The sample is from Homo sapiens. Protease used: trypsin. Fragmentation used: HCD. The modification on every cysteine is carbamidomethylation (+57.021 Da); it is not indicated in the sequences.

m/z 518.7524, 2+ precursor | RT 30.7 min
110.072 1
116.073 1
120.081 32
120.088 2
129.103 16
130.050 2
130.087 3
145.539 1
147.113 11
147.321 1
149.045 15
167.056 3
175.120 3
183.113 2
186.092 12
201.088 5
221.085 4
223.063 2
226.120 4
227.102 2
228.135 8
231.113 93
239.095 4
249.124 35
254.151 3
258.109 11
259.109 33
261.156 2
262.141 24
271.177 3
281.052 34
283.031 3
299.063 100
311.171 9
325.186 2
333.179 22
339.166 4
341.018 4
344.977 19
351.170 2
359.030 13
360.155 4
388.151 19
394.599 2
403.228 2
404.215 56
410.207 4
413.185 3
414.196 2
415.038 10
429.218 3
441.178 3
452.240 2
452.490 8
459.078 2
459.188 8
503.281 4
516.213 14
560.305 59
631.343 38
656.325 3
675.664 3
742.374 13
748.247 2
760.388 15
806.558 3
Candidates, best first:
* EFEAGVAAN[Deamidated]K (confidence 99%)
Modified residues: deamidation on N9 | Error: +2.8 ppm | Backbone bonds with an ion: 8 of 9 | Taxon: Homo sapiens | Neutral mass: 1035.490 Da | Residues whose order the peaks leave open: E1-F2
Labelled peaks: 120.081 is imm F, 129.103 is y1-H2O, 130.087 is y1-NH3, 147.113 is y1, 201.088 is EA internal, 228.135 is AGV internal, 249.124 is a2, 258.109 is EAG internal, 259.109 is b2-H2O, 262.141 is y2, 333.179 is y3, 388.151 is b3-H2O, 404.215 is y4, 459.188 is b4-H2O, 503.281 is y5, 516.213 is b5-H2O, 560.305 is y6, 631.343 is y7, 742.374 is y8-H2O, 760.388 is y8